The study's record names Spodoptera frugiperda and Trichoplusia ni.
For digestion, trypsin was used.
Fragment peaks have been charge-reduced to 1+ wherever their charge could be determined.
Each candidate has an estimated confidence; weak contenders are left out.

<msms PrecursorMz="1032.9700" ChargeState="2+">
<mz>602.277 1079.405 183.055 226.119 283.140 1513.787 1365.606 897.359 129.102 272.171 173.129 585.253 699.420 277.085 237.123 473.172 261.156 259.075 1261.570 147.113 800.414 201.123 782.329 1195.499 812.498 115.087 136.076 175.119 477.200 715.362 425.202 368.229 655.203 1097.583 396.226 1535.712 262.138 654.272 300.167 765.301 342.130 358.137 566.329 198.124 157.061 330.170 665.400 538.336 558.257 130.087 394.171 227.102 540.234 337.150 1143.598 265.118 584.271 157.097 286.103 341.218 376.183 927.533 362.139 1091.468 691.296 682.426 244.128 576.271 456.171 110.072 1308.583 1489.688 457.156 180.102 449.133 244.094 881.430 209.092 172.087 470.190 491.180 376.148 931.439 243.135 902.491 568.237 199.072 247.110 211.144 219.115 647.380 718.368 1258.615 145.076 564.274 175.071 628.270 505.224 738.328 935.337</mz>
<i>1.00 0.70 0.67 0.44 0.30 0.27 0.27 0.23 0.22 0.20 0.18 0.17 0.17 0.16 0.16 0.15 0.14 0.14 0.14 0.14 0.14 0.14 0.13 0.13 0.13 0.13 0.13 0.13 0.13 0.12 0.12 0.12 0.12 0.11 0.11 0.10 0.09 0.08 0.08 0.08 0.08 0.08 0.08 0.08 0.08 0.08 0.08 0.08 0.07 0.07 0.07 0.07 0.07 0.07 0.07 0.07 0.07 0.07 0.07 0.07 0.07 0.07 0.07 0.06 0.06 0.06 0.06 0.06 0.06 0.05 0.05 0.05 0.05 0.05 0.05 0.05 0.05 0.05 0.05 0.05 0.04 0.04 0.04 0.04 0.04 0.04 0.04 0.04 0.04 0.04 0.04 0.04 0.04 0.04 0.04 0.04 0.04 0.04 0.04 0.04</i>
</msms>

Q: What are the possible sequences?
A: TVEM(ox)VDIGLC(cam)TDIPEDNK
Estimated probability: 90%
Could also be: none in contention

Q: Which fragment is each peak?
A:
  129.102 y1-H2O
  130.087 y1-NH3
  147.113 y1
  173.129 a2
  201.123 b2
  244.128 y2-NH3
  261.156 y2
  330.170 b3
  342.130 PED internal
  362.139 M(ox)VD internal
  376.183 y3
  456.171 PEDN internal
  477.200 b4
  491.180 EM(ox)VD internal
  505.224 y4
  558.257 b5-H2O
  576.271 b5
  584.271 y5-H2O
  585.253 y5-NH3
  602.277 y5
  691.296 b6
  715.362 y6
  931.439 y8
  1091.468 y9
  1261.570 y11
  1489.688 y13

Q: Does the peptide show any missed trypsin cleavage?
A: Missed cleavages: none.

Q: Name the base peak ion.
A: m/z 602.277 represents y5, namely the last 5 residues (PEDNK), charge 1+.

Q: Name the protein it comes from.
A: Protein lava lamp-like (LOC118263635, A0A9R0CWJ0, Spodoptera frugiperda), residues 496 to 513; it is shared, with other genes numbering 1.

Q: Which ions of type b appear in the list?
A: b2, b3, b4, b5 and b6.